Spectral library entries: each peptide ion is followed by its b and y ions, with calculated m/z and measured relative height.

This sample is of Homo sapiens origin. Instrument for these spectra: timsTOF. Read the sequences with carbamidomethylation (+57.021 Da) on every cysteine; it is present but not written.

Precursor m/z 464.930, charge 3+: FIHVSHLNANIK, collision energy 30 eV
361.193,100 (b6²⁺)
566.815,83 (y10²⁺)
498.285,74 (y9²⁺)
567.296,71 (b10²⁺)
896.495,70 (y8)
559.320,65 (y5)
510.275,52 (b9²⁺)
834.462,51 (b7)
474.756,48 (b8²⁺)
448.751,47 (y8²⁺)
584.319,45 (b5)
497.287,41 (b4)
672.404,29 (y6)
398.219,28 (b3)
809.463,28 (y7)
623.357,27 (y11²⁺)
995.563,27 (y9)
1019.542,22 (b9)
260.197,22 (y2)
721.378,21 (b6)
374.240,20 (y3)
445.277,14 (y4)

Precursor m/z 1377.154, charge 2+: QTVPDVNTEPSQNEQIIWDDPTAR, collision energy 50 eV
559.283,100 (y5)
640.330,74 (b6)
1457.702,54 (y12)
973.474,46 (y8)
860.390,28 (y7)

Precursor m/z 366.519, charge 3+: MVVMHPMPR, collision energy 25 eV
500.265,100 (y4)
319.166,82 (y5²⁺)
483.754,64 (y8²⁺)
637.324,35 (y5)
330.185,29 (b3)
695.337,29 (b6)
867.433,29 (y7)
434.220,26 (y7²⁺)
272.172,25 (y2)
403.212,21 (y3)
768.364,18 (y6)

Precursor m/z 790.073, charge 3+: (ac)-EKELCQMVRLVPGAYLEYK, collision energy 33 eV
769.924,100 (y13²⁺)
827.426,81 (b14²⁺)
965.500,68 (b16²⁺)
715.366,66 (y5)
714.871,65 (b11²⁺)
608.794,64 (b9²⁺)
439.219,63 (y3)
665.336,62 (b10²⁺)
830.371,61 (b6)
1111.553,58 (b18²⁺)
542.282,53 (b4)
1538.840,46 (y13)
843.425,45 (y7)
1428.734,45 (b11)
1039.546,37 (y9)
552.303,35 (y4)
1308.731,27 (y11)
940.477,25 (y8)
1329.665,15 (b10)

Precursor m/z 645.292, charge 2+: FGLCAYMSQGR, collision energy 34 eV
812.372,100 (y7)
741.335,57 (y6)
972.403,48 (y8)
578.271,45 (y5)
447.231,41 (y4)
205.097,21 (b2)
549.249,17 (b5)
232.140,16 (y2)
360.199,16 (y3)
930.385,11 (b8)
1142.508,11 (y10)
318.181,10 (b3)
712.312,10 (b6)
478.212,8 (b4)
1085.487,7 (y9)
843.353,7 (b7)

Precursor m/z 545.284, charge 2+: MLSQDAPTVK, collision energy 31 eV
845.436,100 (y8)
758.404,33 (y7)
630.346,28 (y6)
515.319,28 (y5)
444.282,25 (y4)
743.339,19 (b7)
245.132,17 (b2)
246.181,14 (y2)
347.229,14 (y3)
332.164,13 (b3)
943.455,10 (b9)
958.520,9 (y9)
575.249,7 (b5)

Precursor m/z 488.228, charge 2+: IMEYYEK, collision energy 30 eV
731.325,100 (y5)
862.365,56 (y6)
276.155,33 (y2)
374.174,21 (b3)
439.219,19 (y3)
245.132,15 (b2)
602.282,15 (y4)